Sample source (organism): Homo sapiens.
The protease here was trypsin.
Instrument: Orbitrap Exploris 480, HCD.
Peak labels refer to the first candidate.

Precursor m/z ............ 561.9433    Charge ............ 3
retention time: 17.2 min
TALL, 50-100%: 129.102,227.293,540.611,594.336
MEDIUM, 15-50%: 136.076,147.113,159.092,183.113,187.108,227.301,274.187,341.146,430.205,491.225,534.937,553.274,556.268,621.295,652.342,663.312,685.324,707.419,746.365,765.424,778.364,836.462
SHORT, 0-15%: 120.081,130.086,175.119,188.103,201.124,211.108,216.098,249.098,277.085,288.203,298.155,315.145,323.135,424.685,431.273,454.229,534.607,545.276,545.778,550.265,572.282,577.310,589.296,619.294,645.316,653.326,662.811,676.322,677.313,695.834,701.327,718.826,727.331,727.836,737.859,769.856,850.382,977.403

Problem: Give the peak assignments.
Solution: y1-H2O 129.102; prec-CH4SO(3+) 540.611; y4 594.336; y11(2+) 778.364; prec-NH3(3+) 556.268; y11-CH4SO(2+) 746.365; y5 707.419; imm. Y 136.076; y9(2+) 621.295; y10(2+) 685.324; imm. W 159.092; y1 147.113; y6 836.462; y9-CH4SO(2+) 589.296; y1-NH3 130.086; y3 431.273; y10-CH4SO(2+) 653.326; b7 977.403; b4 572.282; b5 701.327; b6(2+) 424.685; b2-NH3 298.155; y10-H2O(2+) 676.322; y11-NH3(2+) 769.856; y4-NH3 577.310

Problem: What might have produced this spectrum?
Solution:
* KWQEEM[+15.9949]ELYRQK [99%]